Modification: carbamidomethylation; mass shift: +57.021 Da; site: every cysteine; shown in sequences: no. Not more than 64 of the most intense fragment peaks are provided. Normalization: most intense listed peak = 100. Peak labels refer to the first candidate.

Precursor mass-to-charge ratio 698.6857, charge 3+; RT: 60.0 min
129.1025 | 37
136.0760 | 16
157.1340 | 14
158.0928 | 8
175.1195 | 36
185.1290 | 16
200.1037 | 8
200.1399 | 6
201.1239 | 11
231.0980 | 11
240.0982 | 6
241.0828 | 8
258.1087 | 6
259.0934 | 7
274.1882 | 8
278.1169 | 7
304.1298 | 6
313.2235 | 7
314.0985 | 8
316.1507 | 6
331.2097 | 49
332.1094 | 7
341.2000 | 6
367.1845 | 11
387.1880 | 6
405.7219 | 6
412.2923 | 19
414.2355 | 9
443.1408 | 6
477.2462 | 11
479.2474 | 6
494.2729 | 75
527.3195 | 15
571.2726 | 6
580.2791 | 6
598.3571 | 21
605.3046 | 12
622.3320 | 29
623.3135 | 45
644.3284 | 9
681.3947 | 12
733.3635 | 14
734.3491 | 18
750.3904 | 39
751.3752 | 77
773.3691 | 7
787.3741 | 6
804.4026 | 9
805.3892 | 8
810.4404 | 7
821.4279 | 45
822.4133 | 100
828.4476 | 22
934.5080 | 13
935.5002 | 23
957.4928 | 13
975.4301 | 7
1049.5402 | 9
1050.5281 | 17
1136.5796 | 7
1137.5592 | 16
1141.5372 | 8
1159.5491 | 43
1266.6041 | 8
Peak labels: 136.0760 = imm(Y), 157.1340 = a2, 158.0928 = y1-NH3, 175.1195 = y1, 185.1290 = b2, 200.1037 = AQ internal, 200.1399 = AK internal, 231.0980 = TE internal, 241.0828 = EE-H2O internal, 258.1087 = QQ[Deamidated] internal, 259.0934 = EE internal, 274.1882 = y2, 313.2235 = b3, 314.0985 = ESD-H2O internal, 316.1507 = SDL internal, 331.2097 = y3, 332.1094 = ESD internal, 341.2000 = b7-H2O++, 387.1880 = VDAT internal, 405.7219 = b8-H2O++, 412.2923 = b4, 414.2355 = AKVD internal, 477.2462 = y4-NH3, 479.2474 = b9++, 494.2729 = y4, 527.3195 = b5, 571.2726 = b11-H2O++, 580.2791 = b11++, 598.3571 = b6, 623.3135 = y5, 681.3947 = b7-H2O, 734.3491 = y6-NH3, 751.3752 = y6, 805.3892 = y7-NH3, 810.4404 = b8-H2O, 822.4133 = y7, 828.4476 = b8, 935.5002 = y8, 957.4928 = b9, 1050.5281 = y9, 1137.5592 = y10, 1141.5372 = b11-H2O, 1159.5491 = b11, 1266.6041 = y11
Potential peptides:
1. LAKVDATEESDLAQQ[Deamidated]YGVR | tentative
2. LAKVDATEESDLAQ[Deamidated]QYGVR | tentative
Same sequence; the site is what is uncertain.
From protein: Protein disulfide-isomerase (P4HB, P07237)
Residues: 79-97
Protein's organism: Homo sapiens

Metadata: Organism(s): Homo sapiens. Sample details: clinical group: histologically normal; time: fetal; material: liver; extract: basic reversed-phase peptide fractionation; method: basic reversed-phase fractionation, LTQ Orbitrap Elite; fraction: 17. Protease for the digest: trypsin. Method used for fragmentation: HCD.